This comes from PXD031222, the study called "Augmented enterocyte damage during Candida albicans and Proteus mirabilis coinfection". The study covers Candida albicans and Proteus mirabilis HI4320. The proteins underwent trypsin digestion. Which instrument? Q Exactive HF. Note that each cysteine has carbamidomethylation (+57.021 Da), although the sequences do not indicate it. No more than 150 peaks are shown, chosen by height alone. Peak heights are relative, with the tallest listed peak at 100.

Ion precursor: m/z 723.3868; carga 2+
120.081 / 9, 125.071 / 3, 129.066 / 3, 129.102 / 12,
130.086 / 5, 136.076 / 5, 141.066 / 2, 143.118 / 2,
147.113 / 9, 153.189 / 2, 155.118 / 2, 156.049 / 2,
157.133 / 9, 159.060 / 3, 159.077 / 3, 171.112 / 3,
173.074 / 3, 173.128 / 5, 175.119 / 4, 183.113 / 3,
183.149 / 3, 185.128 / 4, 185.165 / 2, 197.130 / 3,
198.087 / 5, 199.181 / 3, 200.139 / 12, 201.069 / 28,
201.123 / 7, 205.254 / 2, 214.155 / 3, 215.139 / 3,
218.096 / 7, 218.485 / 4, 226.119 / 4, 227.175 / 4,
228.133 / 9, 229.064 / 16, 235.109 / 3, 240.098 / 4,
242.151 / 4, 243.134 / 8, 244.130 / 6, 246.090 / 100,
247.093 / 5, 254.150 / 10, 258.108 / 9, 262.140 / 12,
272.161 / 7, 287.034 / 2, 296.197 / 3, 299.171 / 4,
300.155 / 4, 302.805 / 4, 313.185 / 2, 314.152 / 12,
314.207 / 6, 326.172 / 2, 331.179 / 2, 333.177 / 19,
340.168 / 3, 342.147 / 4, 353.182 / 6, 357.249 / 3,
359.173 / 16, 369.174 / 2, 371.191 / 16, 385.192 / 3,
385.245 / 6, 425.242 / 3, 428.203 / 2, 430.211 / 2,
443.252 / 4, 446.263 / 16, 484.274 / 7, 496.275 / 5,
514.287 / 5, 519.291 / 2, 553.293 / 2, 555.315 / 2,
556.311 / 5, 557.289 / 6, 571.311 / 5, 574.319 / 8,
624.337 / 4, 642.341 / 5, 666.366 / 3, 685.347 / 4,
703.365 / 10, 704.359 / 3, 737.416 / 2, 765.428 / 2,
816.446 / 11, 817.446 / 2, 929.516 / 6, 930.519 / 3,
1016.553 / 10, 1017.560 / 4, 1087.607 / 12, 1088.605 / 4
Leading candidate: MNIASLLEQIADK (secure)
Modified residues: none
Calculated mass: 1444.7596 Da
Precursor mass error: -0.4 ppm
Share of listed intensity explained: 74%
Bond coverage: 11 of 12
Taxon: Proteus mirabilis
Precursor neutral mass: 1444.759 Da
Residues whose order the peaks leave open: M1-N2
Peak identities: 129.102 y1-H2O, 130.086 y1-NH3, 141.066 int. AS-H2O, 147.113 y1, 157.133 int. IA-CO, 159.077 int. AS, 173.128 int. SL-CO, 183.113 int. SL-H2O, 185.128 int. IA, 199.181 int. LL-CO, 200.139 int. NI-CO, 201.123 int. SL, 214.155 int. QI-CO, 215.139 int. LE-CO, 218.096 a2, 227.175 int. LL, 228.133 int. NI, 229.064 b2-NH3, 240.098 int. EQ-H2O, 242.151 int. QI, 243.134 int. LE, 244.130 y2-H2O, 246.090 b2, 247.093 b2 13C, 254.150 int. IAS-H2O, 258.108 int. EQ, 262.140 y2, 272.161 int. IAS, 296.197 int. SLL-H2O, 299.171 int. NIA, 300.155 int. IAD, 313.185 int. QIA, 314.207 int. SLL, 331.179 a3, 333.177 y3, 342.147 b3-NH3, 353.182 int. LEQ-H2O, 359.173 b3, 371.191 int. LEQ, 385.245 int. IASL, 430.211 b4, 443.252 int. SLLE, 446.263 y4, 484.274 int. LLEQ, 556.311 y5-H2O, 557.289 y5-NH3, 574.319 y5, 685.347 y6-H2O, 703.365 y6, 816.446 y7, 817.446 y7 13C, 929.516 y8, 930.519 y8 13C, 1016.553 y9, 1017.560 y9 13C, 1087.607 y10, 1088.605 y10 13C